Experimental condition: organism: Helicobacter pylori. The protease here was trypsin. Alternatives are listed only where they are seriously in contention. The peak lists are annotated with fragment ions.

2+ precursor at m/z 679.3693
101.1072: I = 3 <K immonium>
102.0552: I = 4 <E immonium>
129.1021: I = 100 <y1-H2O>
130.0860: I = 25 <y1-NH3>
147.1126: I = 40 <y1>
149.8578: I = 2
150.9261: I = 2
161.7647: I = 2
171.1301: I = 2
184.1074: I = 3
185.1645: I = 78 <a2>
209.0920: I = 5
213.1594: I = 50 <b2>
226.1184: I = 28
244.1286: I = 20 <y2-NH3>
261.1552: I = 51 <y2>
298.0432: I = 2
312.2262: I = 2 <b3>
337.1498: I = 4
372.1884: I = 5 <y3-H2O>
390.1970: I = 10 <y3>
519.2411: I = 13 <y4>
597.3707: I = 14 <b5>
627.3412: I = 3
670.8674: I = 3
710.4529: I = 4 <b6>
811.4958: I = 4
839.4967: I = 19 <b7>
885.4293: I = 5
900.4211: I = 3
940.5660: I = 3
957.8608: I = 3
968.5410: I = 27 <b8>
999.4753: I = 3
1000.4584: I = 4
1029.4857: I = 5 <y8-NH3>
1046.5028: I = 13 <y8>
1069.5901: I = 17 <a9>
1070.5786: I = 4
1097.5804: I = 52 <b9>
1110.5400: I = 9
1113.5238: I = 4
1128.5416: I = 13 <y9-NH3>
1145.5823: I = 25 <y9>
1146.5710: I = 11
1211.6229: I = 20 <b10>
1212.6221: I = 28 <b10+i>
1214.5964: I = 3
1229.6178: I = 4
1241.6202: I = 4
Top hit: VLVERLEEENK
Chance of being right: 99%
PTMs: none
Monoisotopic mass: 1356.7249 Da
Mass error: -0.6 ppm
Explained intensity: 84%
Bonds covered: 8 of 10
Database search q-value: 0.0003
Protein match: Co-chaperonin GroES (groES, P0A0R3)